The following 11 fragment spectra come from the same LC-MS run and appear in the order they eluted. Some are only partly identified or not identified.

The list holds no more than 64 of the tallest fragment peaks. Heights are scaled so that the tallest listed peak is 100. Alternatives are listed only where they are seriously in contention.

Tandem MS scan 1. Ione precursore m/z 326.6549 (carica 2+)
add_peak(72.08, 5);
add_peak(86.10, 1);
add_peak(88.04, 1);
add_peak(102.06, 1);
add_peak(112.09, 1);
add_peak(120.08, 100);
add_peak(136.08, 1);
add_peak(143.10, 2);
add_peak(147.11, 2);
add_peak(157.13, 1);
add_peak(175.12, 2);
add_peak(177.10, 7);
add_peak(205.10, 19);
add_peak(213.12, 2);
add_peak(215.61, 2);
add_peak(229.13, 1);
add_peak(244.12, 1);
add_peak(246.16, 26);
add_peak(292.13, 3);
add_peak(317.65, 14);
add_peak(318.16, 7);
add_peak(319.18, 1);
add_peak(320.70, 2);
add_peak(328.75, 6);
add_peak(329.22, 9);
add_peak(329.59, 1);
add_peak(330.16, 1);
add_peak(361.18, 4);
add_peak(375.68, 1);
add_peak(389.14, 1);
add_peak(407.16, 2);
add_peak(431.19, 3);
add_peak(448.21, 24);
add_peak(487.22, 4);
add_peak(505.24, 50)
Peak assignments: none
Proposed sequence: none found

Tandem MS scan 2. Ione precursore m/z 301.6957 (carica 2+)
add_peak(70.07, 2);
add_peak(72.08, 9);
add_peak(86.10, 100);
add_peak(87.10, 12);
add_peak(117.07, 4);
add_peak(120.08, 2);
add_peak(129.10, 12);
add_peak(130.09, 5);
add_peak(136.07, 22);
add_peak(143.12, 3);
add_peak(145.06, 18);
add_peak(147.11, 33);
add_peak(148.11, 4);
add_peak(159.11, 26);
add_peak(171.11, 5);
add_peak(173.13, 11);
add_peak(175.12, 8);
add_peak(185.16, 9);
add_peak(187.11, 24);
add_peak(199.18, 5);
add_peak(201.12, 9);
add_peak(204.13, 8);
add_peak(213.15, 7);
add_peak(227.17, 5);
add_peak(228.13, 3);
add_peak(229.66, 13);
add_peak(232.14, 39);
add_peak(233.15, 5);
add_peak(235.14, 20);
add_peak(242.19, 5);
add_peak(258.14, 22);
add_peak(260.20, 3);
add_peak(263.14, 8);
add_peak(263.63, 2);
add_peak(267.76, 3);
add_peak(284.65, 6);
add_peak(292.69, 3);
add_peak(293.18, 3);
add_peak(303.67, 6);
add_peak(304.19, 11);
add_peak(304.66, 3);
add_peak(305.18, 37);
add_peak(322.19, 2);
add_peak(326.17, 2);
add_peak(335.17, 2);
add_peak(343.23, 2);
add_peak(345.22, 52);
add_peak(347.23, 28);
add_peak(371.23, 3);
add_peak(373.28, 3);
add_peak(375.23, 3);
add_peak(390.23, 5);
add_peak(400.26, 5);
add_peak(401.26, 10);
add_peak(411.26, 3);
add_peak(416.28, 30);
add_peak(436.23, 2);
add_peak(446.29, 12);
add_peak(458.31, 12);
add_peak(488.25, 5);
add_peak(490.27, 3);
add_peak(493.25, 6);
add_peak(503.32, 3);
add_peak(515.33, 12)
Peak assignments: none
Proposed sequence: no reliable match

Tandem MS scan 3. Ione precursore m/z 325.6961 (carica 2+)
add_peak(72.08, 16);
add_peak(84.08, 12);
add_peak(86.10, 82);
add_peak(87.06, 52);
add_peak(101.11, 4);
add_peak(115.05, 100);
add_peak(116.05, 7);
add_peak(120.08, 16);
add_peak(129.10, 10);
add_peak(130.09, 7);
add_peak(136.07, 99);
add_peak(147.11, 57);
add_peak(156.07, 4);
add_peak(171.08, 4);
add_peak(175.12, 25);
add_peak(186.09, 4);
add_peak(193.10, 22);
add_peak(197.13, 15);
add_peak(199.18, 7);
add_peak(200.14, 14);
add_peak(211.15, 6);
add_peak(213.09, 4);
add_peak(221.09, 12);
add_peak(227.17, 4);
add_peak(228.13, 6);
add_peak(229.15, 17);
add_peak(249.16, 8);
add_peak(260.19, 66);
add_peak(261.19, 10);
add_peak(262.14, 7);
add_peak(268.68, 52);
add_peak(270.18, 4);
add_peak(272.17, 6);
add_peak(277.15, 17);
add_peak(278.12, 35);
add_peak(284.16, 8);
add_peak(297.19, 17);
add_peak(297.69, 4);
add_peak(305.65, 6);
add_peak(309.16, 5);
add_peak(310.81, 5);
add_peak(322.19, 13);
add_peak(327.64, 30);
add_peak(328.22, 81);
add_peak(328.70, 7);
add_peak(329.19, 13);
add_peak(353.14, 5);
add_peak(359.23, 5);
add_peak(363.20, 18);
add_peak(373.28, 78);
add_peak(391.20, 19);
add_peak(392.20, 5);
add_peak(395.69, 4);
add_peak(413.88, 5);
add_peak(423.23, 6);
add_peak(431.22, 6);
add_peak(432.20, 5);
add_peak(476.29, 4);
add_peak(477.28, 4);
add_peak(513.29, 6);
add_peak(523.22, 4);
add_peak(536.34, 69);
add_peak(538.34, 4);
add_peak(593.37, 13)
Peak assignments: none
Proposed sequence: none found

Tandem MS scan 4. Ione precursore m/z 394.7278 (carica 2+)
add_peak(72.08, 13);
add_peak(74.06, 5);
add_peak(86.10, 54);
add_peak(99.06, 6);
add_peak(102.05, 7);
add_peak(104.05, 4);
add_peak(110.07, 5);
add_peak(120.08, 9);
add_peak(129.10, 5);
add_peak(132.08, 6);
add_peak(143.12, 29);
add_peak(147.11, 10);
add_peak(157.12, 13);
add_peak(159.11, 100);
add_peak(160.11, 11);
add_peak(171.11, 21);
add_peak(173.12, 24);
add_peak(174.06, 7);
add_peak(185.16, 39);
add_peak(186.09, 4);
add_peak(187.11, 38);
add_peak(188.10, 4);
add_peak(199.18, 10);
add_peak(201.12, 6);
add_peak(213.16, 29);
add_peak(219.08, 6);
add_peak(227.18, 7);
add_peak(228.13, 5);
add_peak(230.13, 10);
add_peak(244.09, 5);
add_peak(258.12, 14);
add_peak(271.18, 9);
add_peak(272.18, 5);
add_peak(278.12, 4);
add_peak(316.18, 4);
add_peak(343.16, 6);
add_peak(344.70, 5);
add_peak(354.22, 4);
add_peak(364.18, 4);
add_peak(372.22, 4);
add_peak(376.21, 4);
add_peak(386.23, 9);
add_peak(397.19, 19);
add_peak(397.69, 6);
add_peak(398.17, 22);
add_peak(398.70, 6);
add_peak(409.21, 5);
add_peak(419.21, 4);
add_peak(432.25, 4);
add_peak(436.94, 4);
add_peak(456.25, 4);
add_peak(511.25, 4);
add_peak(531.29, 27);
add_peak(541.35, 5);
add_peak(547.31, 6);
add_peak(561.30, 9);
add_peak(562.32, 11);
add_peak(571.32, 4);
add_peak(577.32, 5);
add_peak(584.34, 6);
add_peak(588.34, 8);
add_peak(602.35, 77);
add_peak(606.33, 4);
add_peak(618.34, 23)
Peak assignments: y1 +K (147.11); y5 (547.31); y6 +A (618.34); b2 +GL (171.11); y1-H2O (129.10); b6-H2O (511.25); a2 (143.12); Imm-L/I (86.10)
Proposed sequence: GLADTALK, doubtful

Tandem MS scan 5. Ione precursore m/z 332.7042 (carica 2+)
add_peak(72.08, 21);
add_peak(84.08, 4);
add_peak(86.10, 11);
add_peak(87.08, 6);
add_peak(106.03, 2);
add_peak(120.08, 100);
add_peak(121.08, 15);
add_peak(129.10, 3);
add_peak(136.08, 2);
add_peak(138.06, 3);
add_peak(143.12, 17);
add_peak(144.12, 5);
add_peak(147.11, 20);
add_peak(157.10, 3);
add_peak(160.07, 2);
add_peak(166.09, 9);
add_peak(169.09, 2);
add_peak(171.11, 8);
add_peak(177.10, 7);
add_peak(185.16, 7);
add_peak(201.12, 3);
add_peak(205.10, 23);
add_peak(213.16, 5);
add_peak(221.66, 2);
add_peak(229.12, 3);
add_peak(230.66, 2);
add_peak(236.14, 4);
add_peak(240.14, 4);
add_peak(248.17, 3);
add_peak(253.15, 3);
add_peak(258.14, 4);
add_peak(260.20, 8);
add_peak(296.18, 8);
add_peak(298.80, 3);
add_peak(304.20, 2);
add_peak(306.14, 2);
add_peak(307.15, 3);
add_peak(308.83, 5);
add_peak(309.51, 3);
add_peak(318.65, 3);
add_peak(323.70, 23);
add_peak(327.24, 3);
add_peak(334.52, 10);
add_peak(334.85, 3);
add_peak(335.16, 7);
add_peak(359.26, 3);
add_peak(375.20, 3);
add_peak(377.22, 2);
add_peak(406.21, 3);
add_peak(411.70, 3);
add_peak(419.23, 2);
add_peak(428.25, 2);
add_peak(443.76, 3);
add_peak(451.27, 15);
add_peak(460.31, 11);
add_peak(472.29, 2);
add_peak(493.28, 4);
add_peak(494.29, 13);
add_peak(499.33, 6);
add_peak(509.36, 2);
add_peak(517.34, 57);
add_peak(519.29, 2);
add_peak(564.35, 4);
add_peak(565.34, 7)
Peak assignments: none
Proposed sequence: no reliable match

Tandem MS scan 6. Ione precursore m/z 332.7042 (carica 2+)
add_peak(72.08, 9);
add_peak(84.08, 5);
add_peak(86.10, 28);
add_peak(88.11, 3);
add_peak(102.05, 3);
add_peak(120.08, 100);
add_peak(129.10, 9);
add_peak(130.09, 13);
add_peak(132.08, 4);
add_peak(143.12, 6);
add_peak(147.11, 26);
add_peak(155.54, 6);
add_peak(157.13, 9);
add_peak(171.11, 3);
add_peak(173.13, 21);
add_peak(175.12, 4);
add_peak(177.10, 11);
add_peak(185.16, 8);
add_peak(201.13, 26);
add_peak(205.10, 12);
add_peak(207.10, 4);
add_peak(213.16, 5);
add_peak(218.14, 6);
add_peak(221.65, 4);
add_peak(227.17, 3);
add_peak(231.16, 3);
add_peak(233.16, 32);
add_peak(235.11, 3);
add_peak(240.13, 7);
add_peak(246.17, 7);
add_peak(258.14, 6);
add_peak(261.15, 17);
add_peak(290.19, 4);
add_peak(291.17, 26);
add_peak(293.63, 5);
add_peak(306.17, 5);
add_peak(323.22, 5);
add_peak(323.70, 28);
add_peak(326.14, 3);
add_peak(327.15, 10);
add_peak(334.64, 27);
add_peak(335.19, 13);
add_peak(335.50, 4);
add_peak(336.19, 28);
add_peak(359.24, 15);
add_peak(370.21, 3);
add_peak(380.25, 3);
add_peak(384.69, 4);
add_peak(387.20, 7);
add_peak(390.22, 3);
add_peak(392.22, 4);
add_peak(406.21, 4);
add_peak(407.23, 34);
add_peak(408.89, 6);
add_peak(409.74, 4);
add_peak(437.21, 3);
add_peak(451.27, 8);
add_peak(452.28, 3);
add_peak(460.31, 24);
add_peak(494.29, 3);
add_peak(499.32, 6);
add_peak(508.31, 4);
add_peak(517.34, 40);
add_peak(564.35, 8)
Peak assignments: none
Proposed sequence: none found

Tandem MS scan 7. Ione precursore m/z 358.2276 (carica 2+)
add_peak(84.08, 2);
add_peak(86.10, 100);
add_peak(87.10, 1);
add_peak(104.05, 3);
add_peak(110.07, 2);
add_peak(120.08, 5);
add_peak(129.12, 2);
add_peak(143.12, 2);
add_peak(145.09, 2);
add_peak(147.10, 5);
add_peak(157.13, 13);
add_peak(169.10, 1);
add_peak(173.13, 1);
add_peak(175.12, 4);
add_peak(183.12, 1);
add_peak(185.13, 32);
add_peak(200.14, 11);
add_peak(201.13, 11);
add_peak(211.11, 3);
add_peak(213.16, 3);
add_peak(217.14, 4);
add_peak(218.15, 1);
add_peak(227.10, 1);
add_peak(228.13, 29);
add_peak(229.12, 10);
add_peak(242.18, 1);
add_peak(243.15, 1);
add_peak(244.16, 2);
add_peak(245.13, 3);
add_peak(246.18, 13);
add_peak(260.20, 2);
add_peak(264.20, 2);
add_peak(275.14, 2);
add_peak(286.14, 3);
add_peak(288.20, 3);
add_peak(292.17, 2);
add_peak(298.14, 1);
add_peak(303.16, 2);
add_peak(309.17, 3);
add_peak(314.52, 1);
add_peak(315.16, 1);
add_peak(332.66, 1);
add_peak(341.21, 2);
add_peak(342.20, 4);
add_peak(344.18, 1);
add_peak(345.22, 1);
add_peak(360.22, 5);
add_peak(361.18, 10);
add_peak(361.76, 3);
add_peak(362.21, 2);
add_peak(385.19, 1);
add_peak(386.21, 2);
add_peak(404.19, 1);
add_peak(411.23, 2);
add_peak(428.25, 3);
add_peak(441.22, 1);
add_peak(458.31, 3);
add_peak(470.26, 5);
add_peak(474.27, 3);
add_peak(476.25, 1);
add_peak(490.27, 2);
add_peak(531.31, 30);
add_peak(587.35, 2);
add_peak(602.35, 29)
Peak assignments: y1 +R (175.12); y2 +L (288.20); y3 +G (345.22); y4 +I (458.31); b5 (428.25); a2 (143.12); internal GSIG (315.16); Imm-L/I (86.10); Imm-L/I isotope (87.10)
Proposed sequence: IGSIGLR, tentative

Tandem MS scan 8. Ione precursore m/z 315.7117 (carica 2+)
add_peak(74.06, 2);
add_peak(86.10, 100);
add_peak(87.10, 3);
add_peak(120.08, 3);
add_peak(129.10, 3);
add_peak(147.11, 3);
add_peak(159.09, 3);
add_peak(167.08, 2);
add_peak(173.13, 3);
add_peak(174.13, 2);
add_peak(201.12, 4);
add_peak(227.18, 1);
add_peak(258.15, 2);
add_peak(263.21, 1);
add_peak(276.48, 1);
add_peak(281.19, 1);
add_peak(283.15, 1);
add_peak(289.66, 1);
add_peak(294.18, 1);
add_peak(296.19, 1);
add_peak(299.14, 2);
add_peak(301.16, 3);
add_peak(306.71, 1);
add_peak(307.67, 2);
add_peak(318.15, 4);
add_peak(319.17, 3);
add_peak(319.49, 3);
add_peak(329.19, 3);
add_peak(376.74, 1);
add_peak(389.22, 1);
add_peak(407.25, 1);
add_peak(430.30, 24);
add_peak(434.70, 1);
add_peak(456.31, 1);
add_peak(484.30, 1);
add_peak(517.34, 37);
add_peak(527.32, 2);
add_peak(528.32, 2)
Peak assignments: none
Proposed sequence: not identified

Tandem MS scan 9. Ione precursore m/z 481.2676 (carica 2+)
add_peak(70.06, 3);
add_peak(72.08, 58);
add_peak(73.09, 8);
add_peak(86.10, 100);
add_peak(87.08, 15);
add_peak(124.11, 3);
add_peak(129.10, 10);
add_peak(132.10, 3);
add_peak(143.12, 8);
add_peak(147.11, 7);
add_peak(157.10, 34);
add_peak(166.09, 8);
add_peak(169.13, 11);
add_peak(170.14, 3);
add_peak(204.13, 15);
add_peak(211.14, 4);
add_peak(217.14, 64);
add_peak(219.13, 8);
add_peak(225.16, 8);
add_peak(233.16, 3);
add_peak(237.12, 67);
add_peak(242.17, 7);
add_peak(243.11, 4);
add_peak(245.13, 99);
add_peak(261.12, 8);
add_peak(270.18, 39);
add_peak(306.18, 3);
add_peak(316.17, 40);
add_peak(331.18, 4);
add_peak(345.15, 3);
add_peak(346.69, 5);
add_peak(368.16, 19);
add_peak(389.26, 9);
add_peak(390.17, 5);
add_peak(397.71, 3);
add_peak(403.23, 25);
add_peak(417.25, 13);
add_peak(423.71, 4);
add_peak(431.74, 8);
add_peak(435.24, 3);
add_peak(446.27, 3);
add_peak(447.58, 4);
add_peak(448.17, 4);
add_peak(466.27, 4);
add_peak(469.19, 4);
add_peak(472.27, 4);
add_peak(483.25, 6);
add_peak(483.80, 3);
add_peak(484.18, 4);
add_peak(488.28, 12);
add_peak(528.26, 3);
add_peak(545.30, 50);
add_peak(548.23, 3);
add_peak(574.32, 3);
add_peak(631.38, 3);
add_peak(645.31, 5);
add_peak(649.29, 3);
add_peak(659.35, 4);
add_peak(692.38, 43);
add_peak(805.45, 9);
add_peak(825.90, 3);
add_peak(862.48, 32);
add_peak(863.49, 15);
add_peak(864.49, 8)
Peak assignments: none
Proposed sequence: none found

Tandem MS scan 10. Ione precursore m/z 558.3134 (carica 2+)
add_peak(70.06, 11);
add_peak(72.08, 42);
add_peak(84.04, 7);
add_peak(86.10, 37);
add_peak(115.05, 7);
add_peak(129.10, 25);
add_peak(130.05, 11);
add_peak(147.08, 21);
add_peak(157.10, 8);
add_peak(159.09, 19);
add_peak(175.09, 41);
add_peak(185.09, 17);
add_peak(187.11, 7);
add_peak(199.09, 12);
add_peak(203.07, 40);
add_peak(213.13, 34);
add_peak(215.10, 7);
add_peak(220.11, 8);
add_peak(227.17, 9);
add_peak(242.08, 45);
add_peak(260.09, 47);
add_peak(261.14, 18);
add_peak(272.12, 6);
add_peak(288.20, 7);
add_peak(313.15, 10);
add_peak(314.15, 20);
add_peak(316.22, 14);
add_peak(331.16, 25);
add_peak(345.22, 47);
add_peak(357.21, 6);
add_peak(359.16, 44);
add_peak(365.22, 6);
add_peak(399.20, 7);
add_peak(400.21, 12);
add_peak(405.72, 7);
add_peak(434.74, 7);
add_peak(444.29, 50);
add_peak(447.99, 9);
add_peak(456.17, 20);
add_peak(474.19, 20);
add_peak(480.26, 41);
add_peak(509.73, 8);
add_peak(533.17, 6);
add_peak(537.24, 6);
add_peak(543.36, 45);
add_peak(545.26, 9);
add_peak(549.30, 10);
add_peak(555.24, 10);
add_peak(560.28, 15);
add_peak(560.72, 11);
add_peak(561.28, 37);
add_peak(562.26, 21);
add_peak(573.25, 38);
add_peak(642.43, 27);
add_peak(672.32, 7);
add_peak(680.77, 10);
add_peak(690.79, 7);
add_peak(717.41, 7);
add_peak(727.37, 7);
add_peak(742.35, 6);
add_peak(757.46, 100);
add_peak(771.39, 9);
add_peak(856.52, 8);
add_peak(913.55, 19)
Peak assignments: none
Proposed sequence: unassigned

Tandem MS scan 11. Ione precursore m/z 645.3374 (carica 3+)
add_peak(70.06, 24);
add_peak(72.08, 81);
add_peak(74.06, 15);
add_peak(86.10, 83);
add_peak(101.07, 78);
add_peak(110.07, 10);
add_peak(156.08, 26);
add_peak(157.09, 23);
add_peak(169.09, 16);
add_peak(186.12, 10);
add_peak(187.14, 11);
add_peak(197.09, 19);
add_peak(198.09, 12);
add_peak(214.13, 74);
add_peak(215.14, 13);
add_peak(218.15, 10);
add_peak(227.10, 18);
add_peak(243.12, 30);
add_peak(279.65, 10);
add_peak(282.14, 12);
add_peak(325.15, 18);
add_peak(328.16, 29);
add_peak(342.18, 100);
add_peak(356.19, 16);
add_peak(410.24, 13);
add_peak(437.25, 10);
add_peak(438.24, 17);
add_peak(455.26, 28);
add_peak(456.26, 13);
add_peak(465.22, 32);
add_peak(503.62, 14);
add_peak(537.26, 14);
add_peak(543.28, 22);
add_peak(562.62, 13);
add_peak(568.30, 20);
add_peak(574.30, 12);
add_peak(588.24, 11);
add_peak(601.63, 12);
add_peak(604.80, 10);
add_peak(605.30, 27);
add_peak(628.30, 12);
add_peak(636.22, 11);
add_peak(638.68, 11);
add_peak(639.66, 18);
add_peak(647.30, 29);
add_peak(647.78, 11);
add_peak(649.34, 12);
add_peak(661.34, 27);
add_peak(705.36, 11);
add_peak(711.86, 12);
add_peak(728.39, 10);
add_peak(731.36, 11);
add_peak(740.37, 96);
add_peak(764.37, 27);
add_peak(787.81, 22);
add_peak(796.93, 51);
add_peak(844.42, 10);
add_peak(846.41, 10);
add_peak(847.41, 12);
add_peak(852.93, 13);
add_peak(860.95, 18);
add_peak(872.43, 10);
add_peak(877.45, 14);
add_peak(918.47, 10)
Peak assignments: none
Proposed sequence: unassigned

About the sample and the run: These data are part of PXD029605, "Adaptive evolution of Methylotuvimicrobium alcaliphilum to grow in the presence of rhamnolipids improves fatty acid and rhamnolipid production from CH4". The sample material stems from Methylotuvimicrobium alcaliphilum 20Z. The sample: material: cells; medium: Pi medium with methane. Enzymatic digestion was performed using trypsin. The mass spectrometer was 6550 iFunnel Q-TOF LC/MS.